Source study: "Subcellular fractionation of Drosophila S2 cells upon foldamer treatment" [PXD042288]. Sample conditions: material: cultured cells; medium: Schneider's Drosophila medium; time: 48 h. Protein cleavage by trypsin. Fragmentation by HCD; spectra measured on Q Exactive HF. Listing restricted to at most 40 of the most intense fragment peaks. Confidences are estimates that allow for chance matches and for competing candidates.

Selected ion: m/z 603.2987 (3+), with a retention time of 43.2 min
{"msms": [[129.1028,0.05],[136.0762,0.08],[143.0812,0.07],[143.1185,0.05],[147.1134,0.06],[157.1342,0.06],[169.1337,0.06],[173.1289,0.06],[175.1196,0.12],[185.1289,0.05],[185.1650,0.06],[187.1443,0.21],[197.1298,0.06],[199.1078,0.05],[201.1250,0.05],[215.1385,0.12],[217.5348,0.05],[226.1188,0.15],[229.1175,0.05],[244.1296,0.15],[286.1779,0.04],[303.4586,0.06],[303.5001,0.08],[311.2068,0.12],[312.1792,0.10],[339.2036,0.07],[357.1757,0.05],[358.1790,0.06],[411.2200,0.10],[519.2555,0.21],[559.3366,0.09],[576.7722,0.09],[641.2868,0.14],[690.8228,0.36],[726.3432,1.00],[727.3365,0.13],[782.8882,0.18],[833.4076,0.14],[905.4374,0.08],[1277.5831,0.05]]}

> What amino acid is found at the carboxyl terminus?
R, that is, arginine.

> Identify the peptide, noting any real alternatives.
AATIAVEDTDFDRVER
Confidence in the match: 0.99
Alternative assignments: n/a

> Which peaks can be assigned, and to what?
143.0812: b2
157.1342: int IA-CO
175.1196: y1
185.1289: int IA
187.1443: int TI-CO
197.1298: int TI-H2O
201.1250: int VE-CO
215.1385: int TI
226.1188: b3-H2O
229.1175: int VE
244.1296: b3
286.1779: int ATI
339.2036: b4-H2O
411.2200: y6++
519.2555: y8++
559.3366: y4
576.7722: y9++
641.2868: y10++
690.8228: y11++
726.3432: y12++
782.8882: y13++
833.4076: y14++